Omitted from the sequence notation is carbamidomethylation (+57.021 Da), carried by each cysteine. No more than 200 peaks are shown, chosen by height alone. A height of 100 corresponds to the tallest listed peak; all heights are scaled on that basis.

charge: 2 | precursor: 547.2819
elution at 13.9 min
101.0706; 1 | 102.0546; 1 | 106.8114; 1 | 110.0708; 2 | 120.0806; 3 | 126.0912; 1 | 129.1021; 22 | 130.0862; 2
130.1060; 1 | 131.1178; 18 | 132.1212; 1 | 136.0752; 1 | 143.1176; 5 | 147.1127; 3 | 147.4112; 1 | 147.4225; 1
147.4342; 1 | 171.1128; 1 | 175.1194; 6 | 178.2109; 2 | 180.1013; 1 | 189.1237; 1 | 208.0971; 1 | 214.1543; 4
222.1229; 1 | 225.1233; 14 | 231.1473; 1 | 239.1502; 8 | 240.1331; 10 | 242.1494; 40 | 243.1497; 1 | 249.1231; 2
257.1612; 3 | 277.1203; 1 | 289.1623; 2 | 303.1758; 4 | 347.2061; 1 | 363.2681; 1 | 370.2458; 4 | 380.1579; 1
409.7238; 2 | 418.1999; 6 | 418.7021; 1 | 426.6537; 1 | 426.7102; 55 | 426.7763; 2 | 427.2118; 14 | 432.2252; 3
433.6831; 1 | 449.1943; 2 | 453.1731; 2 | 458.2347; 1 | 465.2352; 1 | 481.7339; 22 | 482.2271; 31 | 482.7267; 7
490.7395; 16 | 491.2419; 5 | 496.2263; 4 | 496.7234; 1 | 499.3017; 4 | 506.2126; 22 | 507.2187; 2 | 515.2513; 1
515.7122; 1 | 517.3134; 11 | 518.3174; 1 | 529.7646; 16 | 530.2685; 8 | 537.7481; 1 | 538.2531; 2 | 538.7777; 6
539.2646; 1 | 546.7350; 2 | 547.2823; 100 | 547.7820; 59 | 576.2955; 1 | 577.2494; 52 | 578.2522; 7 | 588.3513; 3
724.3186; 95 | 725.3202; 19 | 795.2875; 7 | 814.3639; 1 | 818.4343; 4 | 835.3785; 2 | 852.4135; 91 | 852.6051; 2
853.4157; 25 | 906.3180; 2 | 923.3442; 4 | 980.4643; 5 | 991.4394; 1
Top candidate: IQKFAGCGGR, near certain
Molecular formula: C46H76N16O13S
Monoisotopic mass: 1092.5498 Da
Intensity explained: 79%
Backbone bonds with an ion: 8 of 9
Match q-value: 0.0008
Precursor neutral mass: 1092.549 Da
Peak annotations: 547.2823 -> parent²⁺, 724.3186 -> y7, 852.4135 -> y8, 547.7820 -> parent²⁺+i, 426.7102 -> y8²⁺, 577.2494 -> y6, 242.1494 -> b2, 482.2271 -> y9-NH3²⁺, 853.4157 -> y8+i, 506.2126 -> y5, 725.3202 -> y7+i, 490.7395 -> y9²⁺, 225.1233 -> b2-NH3, 427.2118 -> y8²⁺+i, 517.3134 -> b4, 578.2522 -> y6+i, 482.7267 -> y9-NH3²⁺+i, 418.1999 -> y8-NH3²⁺, 175.1194 -> y1, 491.2419 -> y9²⁺+i, 980.4643 -> y9, 370.2458 -> b3, 214.1543 -> a2, 499.3017 -> b4-H2O, 120.0806 -> imm(F), 588.3513 -> b5, 257.1612 -> int QK, 449.1943 -> y4, 289.1623 -> y3, 835.3785 -> y8-NH3, 507.2187 -> y5+i, 518.3174 -> b4+i, 101.0706 -> imm(Q), 243.1497 -> b2+i, 418.7021 -> y8-NH3²⁺+i, 347.2061 -> int KFA

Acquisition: Synthetic tryptic peptides representing human proteins were made in pools of about 1,000 peptides and measured by LC-MS/MS. Runs differ by peptide pool and by fragmentation method (HCD, CID, ETD, EThCD), to build a spectral library for deep-learning spectrum prediction. MS/MS on Orbitrap Fusion ETD, fragmentation by HCD. The peptides are synthetic standards.